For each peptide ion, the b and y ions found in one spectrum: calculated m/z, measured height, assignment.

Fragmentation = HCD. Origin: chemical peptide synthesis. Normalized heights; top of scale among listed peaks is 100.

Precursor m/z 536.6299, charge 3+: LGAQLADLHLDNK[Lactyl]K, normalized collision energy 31
mz:147.113 int:65 = y1
mz:171.113 int:100 = b2
mz:242.150 int:31 = b3
mz:347.229 int:11 = y2
mz:370.208 int:25 = b4
mz:413.725 int:44 = y6^2
mz:460.253 int:7 = b9^2
mz:461.272 int:10 = y3
mz:470.267 int:9 = y7^2
mz:563.299 int:51 = y9^2
mz:574.309 int:4 = b11^2
mz:576.299 int:20 = y4
mz:619.841 int:64 = y10^2
mz:669.357 int:17 = b7
mz:683.870 int:3 = y11^2
mz:689.383 int:69 = y5
mz:719.388 int:19 = y12^2
mz:747.899 int:54 = y13^2
mz:782.441 int:7 = b8
mz:826.442 int:37 = y6
mz:919.500 int:5 = b9
mz:939.526 int:30 = y7
mz:1054.553 int:26 = y8
mz:1125.590 int:34 = y9
mz:1238.674 int:4 = y10
mz:1366.733 int:2 = y11

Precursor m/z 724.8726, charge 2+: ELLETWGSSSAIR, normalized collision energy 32
mz:175.119 int:18 = y1
mz:243.134 int:92 = b2
mz:288.203 int:5 = y2
mz:356.218 int:18 = b3
mz:359.240 int:3 = y3
mz:432.222 int:1 = y8^2
mz:446.272 int:6 = y4
mz:482.746 int:7 = y9^2
mz:485.261 int:10 = b4
mz:533.304 int:11 = y5
mz:586.308 int:5 = b5
mz:620.336 int:18 = y6
mz:677.358 int:100 = y7
mz:863.437 int:78 = y8
mz:964.485 int:72 = y9
mz:1093.527 int:50 = y10
mz:1206.611 int:22 = y11

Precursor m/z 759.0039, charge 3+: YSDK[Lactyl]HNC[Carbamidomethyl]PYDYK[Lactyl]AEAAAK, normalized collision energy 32
mz:147.113 int:100 = y1
mz:218.150 int:64 = y2
mz:251.103 int:38 = b2
mz:289.187 int:9 = y3
mz:352.156 int:2 = b5^2
mz:360.224 int:35 = y4
mz:366.130 int:25 = b3
mz:462.245 int:13 = y8^2
mz:489.267 int:22 = y5
mz:560.304 int:96 = y6
mz:703.305 int:6 = b5
mz:817.348 int:39 = b6
mz:923.483 int:31 = y8
mz:1038.510 int:48 = y9
mz:1064.949 int:3 = b17^2
mz:1298.626 int:39 = y11

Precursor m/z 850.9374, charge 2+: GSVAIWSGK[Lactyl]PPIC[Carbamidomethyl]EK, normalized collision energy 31
mz:145.061 int:3 = b2
mz:147.113 int:17 = y1
mz:276.155 int:4 = y2
mz:315.166 int:100 = b4
mz:428.250 int:14 = b5
mz:614.330 int:20 = b6
mz:633.348 int:1 = b12^2
mz:701.362 int:6 = b7
mz:758.383 int:2 = b8
mz:958.499 int:2 = b9
mz:1000.513 int:3 = y8
mz:1055.552 int:1 = b10
mz:1087.545 int:5 = y9
mz:1425.719 int:4 = b13